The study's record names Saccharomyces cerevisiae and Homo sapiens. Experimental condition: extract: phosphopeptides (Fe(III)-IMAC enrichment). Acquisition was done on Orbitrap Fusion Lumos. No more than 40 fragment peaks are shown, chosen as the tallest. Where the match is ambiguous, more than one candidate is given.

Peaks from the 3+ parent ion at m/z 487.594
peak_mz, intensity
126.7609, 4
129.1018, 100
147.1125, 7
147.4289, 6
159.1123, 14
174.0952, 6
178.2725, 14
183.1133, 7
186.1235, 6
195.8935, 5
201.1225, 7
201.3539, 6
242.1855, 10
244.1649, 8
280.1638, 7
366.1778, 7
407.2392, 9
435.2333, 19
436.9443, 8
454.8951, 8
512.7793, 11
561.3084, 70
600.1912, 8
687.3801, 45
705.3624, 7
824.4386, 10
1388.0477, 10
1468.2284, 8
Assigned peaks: no assignments
Rank 1: unidentified
Precursor neutral mass: 1459.760 Da